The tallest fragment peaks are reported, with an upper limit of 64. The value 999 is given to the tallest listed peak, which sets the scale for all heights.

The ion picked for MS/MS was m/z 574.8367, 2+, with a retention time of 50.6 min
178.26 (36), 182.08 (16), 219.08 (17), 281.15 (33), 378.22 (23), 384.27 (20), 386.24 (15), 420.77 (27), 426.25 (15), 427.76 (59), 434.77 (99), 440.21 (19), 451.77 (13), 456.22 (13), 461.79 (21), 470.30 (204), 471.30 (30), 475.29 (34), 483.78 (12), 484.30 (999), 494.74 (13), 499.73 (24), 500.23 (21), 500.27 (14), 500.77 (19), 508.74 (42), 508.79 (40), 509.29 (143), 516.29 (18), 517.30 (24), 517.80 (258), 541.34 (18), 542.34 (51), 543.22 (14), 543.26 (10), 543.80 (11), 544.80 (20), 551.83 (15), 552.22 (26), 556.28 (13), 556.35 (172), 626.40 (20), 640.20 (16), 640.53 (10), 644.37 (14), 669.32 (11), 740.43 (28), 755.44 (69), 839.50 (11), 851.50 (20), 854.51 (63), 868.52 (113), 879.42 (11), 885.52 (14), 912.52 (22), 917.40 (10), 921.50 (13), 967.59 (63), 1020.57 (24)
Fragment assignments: 182.08 -> y1; 281.15 -> y2; 921.50 -> y7; 1020.57 -> y8; 384.27 -> b3; 626.40 -> b5; 755.44 -> b6; 378.22 -> b6²⁺; 868.52 -> b7; 434.77 -> b7²⁺; 967.59 -> b8; 484.30 -> b8²⁺; 851.50 -> b7-NH3; 426.25 -> b7-NH3²⁺; 475.29 -> b8-H2O²⁺
Candidate: KVRELELVY
Est. probability: 99%
Close rivals: n/a
Mods: none; Molecular formula: C53H89N13O15; Calculated mass: 1147.6601 Da; Precursor mass error: -1.1 ppm; Intensity explained: 49%; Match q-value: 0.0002; Protein match: Major vault protein (MVP, Q14764); Protein positions: 764-772; Protein's organism: Homo sapiens; Observed mass: 1147.659 Da

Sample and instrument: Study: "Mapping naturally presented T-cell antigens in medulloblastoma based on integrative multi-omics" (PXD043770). Origin (species): Homo sapiens. Sample details: material: brain tumor tissue; clinical group: medulloblastoma; extract: HLA class I immunoprecipitation (W6/32). Take into account that no protease digestion was applied to these peptides. Which instrument and fragmentation? Orbitrap Fusion Lumos and CID.